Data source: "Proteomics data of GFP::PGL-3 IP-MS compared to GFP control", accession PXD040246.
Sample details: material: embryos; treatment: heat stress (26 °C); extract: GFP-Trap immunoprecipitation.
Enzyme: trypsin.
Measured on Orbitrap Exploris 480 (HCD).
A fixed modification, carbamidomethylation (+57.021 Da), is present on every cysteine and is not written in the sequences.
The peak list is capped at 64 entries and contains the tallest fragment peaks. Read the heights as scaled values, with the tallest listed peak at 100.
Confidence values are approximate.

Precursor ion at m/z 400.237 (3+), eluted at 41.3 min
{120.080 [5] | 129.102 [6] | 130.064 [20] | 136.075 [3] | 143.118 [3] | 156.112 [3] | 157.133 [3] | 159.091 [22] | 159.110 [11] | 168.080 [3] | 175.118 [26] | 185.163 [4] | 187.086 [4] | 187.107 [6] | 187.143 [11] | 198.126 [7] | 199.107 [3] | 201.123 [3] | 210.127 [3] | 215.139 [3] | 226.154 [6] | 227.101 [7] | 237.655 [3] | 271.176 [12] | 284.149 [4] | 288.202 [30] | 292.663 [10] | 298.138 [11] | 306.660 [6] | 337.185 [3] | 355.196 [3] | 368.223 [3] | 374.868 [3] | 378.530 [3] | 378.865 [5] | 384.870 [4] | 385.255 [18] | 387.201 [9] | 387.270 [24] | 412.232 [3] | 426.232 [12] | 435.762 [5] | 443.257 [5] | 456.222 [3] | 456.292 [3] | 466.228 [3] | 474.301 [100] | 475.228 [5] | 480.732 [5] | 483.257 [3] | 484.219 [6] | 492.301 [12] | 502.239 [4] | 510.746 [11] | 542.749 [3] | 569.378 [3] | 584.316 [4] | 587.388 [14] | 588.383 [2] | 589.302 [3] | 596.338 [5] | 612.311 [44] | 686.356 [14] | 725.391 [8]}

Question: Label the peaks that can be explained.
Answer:
mz,ion
175.118,y1 +R
288.202,y2 +I
387.270,y3 +V
474.301,y4 +S
237.655,y4^2
587.388,y5 +L
226.154,b2 +KP
355.196,b3 +E
426.232,b4 +A
612.311,b5 +W
306.660,b5^2
725.391,b6 +L
271.176,y2-NH3
456.292,y4-H2O
569.378,y5-H2O
337.185,b3-H2O
584.316,a5
159.110,internal-SV-CO
187.107,internal-SV
199.107,internal-PE-CO
201.123,internal-LS
227.101,internal-PE
298.138,internal-PEA
387.201,internal-WLS
484.219,internal-PEAW
159.091,imm(W)

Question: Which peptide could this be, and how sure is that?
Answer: KPEAWLSVIR (high)

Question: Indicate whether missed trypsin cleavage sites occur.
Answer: The peptide contains none.

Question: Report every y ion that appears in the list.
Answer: y1, y2, y3, y4 and y5.

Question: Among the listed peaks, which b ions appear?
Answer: b2, b3, b4, b5 and b6.

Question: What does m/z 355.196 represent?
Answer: The ion observed at m/z 355.196 is b3. It represents the first 3 residues (KPE), charge 1+.